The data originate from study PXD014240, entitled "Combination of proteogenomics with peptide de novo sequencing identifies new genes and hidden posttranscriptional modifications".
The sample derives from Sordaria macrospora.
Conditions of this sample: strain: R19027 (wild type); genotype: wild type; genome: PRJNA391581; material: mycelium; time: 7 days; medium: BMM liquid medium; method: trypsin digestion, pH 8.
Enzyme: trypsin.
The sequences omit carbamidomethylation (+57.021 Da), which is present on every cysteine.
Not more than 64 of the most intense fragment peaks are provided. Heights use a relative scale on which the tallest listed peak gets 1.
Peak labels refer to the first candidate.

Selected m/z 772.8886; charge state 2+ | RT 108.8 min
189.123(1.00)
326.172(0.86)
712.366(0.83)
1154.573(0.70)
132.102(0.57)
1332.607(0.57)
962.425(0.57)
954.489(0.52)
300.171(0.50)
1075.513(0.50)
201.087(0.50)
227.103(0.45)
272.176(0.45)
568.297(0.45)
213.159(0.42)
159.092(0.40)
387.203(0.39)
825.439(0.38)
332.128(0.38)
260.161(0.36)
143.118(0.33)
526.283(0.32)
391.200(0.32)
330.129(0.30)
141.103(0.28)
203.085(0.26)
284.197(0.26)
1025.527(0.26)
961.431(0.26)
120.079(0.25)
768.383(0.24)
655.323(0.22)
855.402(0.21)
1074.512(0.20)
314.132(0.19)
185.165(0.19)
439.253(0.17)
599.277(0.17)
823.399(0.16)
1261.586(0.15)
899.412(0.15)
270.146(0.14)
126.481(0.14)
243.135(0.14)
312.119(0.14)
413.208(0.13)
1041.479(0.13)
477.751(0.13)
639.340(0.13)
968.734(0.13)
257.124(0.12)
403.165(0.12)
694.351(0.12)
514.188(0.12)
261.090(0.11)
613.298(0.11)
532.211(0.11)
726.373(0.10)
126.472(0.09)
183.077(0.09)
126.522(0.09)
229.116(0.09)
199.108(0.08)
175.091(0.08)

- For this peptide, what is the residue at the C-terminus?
  Residue: leucine or isoleucine (L/I).

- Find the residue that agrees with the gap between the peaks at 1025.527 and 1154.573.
  Delta = 129.046; match: glutamate (E) (residue mass 129.043).

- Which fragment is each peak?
  132.102 y1 | 159.092 Imm-W | 189.123 y2 | 260.161 y3 | 272.176 a2 | 300.171 b2 | 312.119 int(EAE-H2O) | 314.132 int(SPE) | 326.172 int(PEV) | 330.129 int(EAE) | 332.128 int(AEM) | 387.203 b3 | 391.200 y4 | 403.165 int(AEMA) | 439.253 int(PEVL) | 568.297 int(PEVLE) | 613.298 b5 | 694.351 b6-H2O | 712.366 b6 | 954.489 b8 | 1025.527 b9 | 1154.573 b10

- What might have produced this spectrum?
  IWSPEVLEAEMAGL - 0.99

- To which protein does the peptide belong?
  Translation machinery-associated protein 22 (SMACR_00465, A0A8S9A0H2), residues 46 to 59.